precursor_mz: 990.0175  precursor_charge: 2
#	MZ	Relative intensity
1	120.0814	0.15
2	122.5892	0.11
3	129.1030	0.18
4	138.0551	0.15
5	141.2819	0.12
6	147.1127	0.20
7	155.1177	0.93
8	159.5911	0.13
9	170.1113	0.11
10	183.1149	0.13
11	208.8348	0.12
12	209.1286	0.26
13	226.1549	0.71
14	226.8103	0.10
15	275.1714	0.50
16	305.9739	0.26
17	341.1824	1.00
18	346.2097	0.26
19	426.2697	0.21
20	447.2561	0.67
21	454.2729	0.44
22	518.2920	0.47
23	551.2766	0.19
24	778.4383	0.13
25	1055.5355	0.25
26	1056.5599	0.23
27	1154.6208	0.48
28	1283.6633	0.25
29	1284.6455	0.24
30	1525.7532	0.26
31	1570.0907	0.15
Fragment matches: 147.1127 is y1, 275.1714 is y3, 346.2097 is y4, 447.2561 is y5, 518.2920 is y6, 778.4383 is y8, 1154.6208 is y11, 1283.6633 is y12, 1525.7532 is y14, 226.1549 is b2, 341.1824 is b3, 129.1030 is y1-H2O, 209.1286 is b2-NH3, 551.2766 is b5-NH3, 120.0814 is immonium F
Potential peptides:
1. (+26)-AKDINQEVYNFLATAGAK (0.75)

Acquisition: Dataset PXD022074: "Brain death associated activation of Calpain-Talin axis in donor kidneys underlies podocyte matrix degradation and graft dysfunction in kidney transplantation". Organism of origin: Homo sapiens. Enzyme: trypsin. The spectra were recorded on Q Exactive HF.